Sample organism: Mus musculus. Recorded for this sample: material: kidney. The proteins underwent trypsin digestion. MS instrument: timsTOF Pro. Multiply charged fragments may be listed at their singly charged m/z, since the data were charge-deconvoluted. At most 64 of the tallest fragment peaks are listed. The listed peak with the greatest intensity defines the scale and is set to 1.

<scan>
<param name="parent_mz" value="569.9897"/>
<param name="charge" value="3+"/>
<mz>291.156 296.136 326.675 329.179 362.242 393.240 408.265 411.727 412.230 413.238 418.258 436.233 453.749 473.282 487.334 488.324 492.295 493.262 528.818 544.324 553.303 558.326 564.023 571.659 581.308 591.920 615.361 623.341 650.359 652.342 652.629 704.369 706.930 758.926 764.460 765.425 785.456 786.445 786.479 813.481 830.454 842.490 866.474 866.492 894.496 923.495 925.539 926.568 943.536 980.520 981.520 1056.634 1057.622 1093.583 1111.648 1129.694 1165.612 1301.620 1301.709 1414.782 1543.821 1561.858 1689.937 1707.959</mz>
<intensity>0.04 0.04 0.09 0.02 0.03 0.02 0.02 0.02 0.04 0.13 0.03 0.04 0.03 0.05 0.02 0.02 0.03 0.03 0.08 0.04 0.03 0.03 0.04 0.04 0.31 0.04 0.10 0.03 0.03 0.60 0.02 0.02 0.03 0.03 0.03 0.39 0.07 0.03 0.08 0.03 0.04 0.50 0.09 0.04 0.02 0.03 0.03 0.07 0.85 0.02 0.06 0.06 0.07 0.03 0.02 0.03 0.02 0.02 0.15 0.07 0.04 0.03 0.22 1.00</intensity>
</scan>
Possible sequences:
1. HSAVK[+58.0055]ALTGGIAHLFK (prob. 75%)
Marked peaks:
mz,ion
544.324,y4
615.361,y5
393.240,y7++
842.490,y8
943.536,y9
1056.634,y10
528.818,y10++
296.136,b3
581.308,b5
291.156,b5++
652.342,b6
326.675,b6++
765.425,b7
866.474,b8
923.495,b9
980.520,b10
1301.709,b13
1414.782,b14
1561.858,b15
413.238,y8-NH3++
925.539,y9-H2O
1543.821,b15-H2O
1707.959,prec